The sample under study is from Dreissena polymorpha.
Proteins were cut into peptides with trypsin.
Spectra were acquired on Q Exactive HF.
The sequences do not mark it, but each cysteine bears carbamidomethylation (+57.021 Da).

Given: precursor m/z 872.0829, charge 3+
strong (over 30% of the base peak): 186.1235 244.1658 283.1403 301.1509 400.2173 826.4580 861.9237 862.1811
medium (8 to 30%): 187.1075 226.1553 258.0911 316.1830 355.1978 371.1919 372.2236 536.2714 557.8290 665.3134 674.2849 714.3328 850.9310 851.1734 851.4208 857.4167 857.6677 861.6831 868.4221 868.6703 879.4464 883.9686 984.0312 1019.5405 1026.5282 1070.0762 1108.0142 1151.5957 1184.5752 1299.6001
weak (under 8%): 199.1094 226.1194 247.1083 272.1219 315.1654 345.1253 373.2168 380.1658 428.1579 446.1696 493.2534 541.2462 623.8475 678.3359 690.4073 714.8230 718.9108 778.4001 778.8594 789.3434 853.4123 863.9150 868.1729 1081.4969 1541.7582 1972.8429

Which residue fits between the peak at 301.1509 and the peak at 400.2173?
They sit 99.0664 apart, and that matches valine (V) (residue mass 99.0684).

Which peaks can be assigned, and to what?
244.1658: y2 | 187.1075: y3^2+ | 536.2714: y4 | 665.3134: y5 | 778.4001: y6 | 879.4464: y7 | 1184.5752: y10 | 1299.6001: y11 | 1541.7582: y13 | 1108.0142: y19^2+ | 186.1235: b2 | 301.1509: b3 | 400.2173: b4 | 226.1553: y2-H2O | 355.1978: y3-H2O | 283.1403: b3-H2O | 372.2236: a4 | 345.1253: PCS internal | 446.1696: PCST internal | 674.2849: PCSTID internal

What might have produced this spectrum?
GKDVPCSTIDNKDGTFTIEYEPK, 98%

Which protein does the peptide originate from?
Uncharacterized protein (DPMN_118122, A0A9D4JN80), residues 587 to 609.

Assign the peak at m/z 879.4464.
At m/z 879.4464: y7, corresponding to the last 7 residues (TIEYEPK), charge 1+.